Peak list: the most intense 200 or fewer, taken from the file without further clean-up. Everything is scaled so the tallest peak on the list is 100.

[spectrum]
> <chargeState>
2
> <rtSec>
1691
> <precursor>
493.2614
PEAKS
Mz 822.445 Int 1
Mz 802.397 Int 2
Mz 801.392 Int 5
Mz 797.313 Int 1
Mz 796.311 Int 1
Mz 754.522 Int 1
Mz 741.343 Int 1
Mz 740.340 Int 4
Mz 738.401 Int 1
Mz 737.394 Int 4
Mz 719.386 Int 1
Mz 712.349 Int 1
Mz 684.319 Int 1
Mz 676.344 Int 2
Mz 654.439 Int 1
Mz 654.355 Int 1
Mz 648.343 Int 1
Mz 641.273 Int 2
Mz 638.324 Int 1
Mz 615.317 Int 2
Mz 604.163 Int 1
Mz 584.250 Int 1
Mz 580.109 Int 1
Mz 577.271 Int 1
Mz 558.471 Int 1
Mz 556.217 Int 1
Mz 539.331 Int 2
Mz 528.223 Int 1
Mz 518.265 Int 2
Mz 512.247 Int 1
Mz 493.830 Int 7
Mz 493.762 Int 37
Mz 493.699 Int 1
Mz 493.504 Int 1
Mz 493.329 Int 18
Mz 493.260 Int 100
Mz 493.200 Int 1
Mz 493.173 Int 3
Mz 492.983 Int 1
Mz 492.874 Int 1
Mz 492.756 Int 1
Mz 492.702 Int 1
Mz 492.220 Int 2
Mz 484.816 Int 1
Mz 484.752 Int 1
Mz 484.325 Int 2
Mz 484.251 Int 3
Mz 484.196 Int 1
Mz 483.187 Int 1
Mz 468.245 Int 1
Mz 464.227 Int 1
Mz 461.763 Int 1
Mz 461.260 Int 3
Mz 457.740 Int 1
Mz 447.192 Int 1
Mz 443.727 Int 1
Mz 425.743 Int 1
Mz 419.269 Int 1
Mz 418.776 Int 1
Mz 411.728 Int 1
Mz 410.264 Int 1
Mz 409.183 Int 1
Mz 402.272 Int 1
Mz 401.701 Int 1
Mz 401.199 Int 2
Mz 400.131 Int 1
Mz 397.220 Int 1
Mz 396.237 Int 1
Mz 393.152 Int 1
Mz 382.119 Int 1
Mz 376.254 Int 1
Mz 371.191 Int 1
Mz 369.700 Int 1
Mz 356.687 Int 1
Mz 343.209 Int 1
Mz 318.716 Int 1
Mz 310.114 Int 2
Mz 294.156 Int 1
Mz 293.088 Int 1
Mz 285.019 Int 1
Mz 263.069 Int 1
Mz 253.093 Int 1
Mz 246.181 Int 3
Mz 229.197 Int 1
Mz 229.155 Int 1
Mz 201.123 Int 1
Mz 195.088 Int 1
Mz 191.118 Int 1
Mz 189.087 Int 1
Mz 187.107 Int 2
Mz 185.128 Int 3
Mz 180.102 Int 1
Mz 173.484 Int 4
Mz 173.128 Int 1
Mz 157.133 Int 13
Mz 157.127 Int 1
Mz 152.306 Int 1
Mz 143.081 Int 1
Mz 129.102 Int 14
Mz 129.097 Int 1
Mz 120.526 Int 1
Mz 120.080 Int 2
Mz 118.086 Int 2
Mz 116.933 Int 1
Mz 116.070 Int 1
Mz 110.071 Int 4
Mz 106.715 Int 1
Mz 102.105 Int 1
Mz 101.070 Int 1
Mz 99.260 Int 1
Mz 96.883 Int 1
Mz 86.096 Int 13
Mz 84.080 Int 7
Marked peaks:
  118.086 y1
  246.181 y2
  402.272 y4
  539.331 y5
  654.355 y6
  801.392 y7
  401.199 y7 2+
  457.740 y8 2+
  185.128 b2
  447.192 b4
  584.250 b5
  641.273 b6
  740.340 b7
  229.155 y2-NH3
  737.394 y7-CH4SO
  425.743 y8-CH4SO 2+
  577.271 b6-CH4SO
  676.344 b7-CH4SO
  157.133 a2
  712.349 a7
  461.260 p-CH4SO 2+
  484.251 p-H2O 2+
  493.260 p 2+
  294.156 int(HGV)
  310.114 int(DHG)
  400.131 int(M(ox)DH)
  409.183 int(DHGV)
  84.080 imm(K-NH3)
  86.096 imm(L/I)
  110.071 imm(H)
  401.701 y7 2+ isotope
  461.763 p-CH4SO 2+ isotope
  484.752 p-H2O 2+ isotope
  738.401 y7-CH4SO isotope
  741.343 b7 isotope
  802.397 y7 isotope
Peptide candidates: {"ALM(ox)DHGVKV": "confident"}
Chemical formula: C42H72N12O13S
Species: Homo sapiens
Observed mass: 984.508 Da
Stretches of unproven order: none

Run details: Taxon: Homo sapiens. Conditions of this sample: run type: fraction series; strain: SK-N-MC expressing HLA-A*02:01; material: cells; health: Ewing sarcoma; treatment: interferon gamma; dose: 100 IU/mL; time: 24 h; extract: HLA class I peptides (bb7.2 immunoprecipitation); fraction: 9. Which protease was used? None; the peptides were measured undigested. Mass spectrometer: Orbitrap Fusion. Fragmentation method: HCD.